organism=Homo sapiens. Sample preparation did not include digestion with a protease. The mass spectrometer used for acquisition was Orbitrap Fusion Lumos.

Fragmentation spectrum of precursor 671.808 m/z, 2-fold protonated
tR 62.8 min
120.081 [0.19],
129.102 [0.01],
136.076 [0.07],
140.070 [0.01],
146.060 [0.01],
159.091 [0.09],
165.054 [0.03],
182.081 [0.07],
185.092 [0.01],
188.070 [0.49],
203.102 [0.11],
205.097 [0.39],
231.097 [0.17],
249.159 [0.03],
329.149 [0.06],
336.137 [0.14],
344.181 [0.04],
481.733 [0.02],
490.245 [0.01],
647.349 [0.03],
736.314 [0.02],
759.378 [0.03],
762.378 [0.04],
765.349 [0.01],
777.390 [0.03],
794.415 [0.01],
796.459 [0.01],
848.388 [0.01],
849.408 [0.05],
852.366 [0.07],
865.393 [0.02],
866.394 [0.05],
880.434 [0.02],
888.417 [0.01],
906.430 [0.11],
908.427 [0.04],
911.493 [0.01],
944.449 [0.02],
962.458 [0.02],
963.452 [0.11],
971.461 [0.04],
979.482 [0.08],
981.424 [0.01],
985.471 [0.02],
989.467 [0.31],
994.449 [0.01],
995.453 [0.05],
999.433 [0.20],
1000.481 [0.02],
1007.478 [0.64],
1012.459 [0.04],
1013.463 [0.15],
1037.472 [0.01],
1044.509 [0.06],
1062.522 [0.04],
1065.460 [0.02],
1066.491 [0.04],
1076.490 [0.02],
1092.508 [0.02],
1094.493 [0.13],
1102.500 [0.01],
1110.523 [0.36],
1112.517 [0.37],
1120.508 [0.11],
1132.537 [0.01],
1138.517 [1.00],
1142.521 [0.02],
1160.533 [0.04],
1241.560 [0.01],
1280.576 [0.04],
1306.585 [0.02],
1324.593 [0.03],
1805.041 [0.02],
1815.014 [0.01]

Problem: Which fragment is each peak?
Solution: [(205.10, "y1 +W"), (336.14, "y2 +M"), (852.37, "y7"), (999.43, "y8 +F"), (1112.52, "y9 +L"), (1241.56, "y10 +E"), (231.10, "b2 +TE"), (344.18, "b3 +L"), (647.35, "b5 +FR"), (762.38, "b6 +D"), (849.41, "b7 +S"), (906.43, "b8 +G"), (1007.48, "b9 +T"), (1138.52, "b10 +M"), (981.42, "y8-H2O"), (888.42, "b8-H2O"), (989.47, "b9-H2O"), (1120.51, "b10-H2O"), (203.10, "a2"), (979.48, "a9"), (1110.52, "a10"), (120.08, "imm. F"), (159.09, "imm. W")]

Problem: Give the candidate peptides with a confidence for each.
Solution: TELFRDSGTMW (very strong)

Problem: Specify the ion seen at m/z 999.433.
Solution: The peak at m/z 999.433 belongs to y8, i.e. the last 8 residues (FRDSGTMW), charge 1+.

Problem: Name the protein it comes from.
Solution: U3 small nucleolar RNA-associated protein 6 homolog (UTP6, Q9NYH9), residues 396 to 406.